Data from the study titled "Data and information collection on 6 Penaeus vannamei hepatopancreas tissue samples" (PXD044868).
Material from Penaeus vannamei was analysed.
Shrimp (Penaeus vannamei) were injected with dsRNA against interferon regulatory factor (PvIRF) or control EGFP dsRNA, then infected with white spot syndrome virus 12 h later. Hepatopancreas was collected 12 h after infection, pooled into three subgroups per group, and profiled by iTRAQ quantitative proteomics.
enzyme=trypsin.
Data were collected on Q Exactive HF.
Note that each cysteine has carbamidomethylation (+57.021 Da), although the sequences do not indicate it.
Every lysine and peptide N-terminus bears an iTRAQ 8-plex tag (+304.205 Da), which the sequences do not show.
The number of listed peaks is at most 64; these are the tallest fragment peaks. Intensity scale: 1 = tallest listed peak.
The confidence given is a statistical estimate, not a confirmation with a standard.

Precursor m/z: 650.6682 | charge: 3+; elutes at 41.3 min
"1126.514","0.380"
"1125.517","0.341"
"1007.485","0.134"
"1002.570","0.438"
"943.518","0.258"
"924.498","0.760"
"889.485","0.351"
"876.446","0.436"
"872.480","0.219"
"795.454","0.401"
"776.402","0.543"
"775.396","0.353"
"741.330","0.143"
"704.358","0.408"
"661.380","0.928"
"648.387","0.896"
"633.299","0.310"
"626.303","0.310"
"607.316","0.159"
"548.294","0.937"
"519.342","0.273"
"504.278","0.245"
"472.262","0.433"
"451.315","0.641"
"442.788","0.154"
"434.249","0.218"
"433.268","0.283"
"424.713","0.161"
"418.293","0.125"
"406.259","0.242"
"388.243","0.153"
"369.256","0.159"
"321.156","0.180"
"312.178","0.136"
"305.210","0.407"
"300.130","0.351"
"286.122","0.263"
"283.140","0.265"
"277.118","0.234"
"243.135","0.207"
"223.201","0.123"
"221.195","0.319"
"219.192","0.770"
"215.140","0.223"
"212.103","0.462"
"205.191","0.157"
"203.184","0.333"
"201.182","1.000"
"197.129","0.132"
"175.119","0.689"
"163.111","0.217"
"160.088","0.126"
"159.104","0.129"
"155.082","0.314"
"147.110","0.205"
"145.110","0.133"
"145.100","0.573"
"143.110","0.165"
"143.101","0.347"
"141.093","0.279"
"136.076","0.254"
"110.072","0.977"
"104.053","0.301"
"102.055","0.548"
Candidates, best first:
#1 QDLPNAMTAAELTDR	99%
Modifications: only the fixed ones | Elemental formula: C74[13C]7H136N23[15N]O29S | Matched intensity: 27% | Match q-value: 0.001 | Protein: ADP-ribosylation factor (A0A5B9RV48) | Residues: 128-142 | Species: Penaeus vannamei | Neutral mass: 1948.983 Da
Marked peaks:
"1126.514","0.380" none
"1125.517","0.341" none
"1007.485","0.134" y9
"1002.570","0.438" none
"943.518","0.258" b6
"924.498","0.760" none
"889.485","0.351" none
"876.446","0.436" y8
"872.480","0.219" b5
"795.454","0.401" none
"776.402","0.543" none
"775.396","0.353" y7
"741.330","0.143" none
"704.358","0.408" y6
"661.380","0.928" b3
"648.387","0.896" none
"633.299","0.310" none
"626.303","0.310" none
"607.316","0.159" none
"548.294","0.937" b2
"519.342","0.273" none
"504.278","0.245" y4
"472.262","0.433" none
"451.315","0.641" none
"442.788","0.154" none
"434.249","0.218" none
"433.268","0.283" b1
"424.713","0.161" none
"418.293","0.125" none
"406.259","0.242" none
"388.243","0.153" none
"369.256","0.159" none
"321.156","0.180" none
"312.178","0.136" none
"305.210","0.407" none
"300.130","0.351" none
"286.122","0.263" none
"283.140","0.265" internal PNA
"277.118","0.234" none
"243.135","0.207" none
"223.201","0.123" none
"221.195","0.319" none
"219.192","0.770" none
"215.140","0.223" none
"212.103","0.462" none
"205.191","0.157" none
"203.184","0.333" none
"201.182","1.000" none
"197.129","0.132" none
"175.119","0.689" y1
"163.111","0.217" none
"160.088","0.126" none
"159.104","0.129" none
"155.082","0.314" none
"147.110","0.205" none
"145.110","0.133" none
"145.100","0.573" none
"143.110","0.165" none
"143.101","0.347" none
"141.093","0.279" none
"136.076","0.254" none
"110.072","0.977" none
"104.053","0.301" Imm-M
"102.055","0.548" Imm-E